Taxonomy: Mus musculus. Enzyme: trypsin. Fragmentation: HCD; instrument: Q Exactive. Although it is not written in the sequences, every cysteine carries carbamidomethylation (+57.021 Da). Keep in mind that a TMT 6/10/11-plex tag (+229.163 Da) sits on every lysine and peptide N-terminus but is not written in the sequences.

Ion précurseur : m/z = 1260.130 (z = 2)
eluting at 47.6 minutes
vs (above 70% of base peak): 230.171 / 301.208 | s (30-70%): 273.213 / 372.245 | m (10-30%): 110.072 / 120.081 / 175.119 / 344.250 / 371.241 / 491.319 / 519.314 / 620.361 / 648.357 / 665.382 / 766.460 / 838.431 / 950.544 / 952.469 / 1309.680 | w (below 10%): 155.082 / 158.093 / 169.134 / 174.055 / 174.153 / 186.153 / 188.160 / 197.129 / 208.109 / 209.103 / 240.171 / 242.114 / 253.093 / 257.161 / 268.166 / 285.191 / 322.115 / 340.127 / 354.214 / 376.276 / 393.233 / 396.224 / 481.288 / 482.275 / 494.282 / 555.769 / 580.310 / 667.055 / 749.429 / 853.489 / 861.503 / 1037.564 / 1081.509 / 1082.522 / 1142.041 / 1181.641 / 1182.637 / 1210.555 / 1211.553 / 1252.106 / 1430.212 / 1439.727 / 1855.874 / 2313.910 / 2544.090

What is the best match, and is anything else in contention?
AAFEW[Trp->Kynurenin]NEEGAGSSPSPGLQPVR
Estimated probability: 90%
Competing matches: none found

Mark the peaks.
120.081 F immonium, 155.082 internal-PG, 158.093 y(1)-NH3, 169.134 internal-PV-CO, 175.119 y(1), 197.129 internal-PV, 230.171 cleaved tag, 242.114 internal-SPG, 257.161 y(2)-NH3, 268.166 internal-PGL, 273.213 a(1), 301.208 b(1), 344.250 a(2), 354.214 y(3)-NH3, 371.241 y(3), 372.245 b(2), 396.224 internal-PGLQ, 481.288 y(4)-H2O, 482.275 y(4)-NH3, 491.319 a(3), 519.314 b(3), 580.310 internal-PSPGLQ, 620.361 a(4), 648.357 b(4), 749.429 y(7)-NH3, 766.460 y(7), 838.431 b(5), 853.489 y(8), 950.544 y(9), 952.469 b(6), 1081.509 b(7), 1082.522 b(7) isotope, 1210.555 b(8), 1309.680 y(14)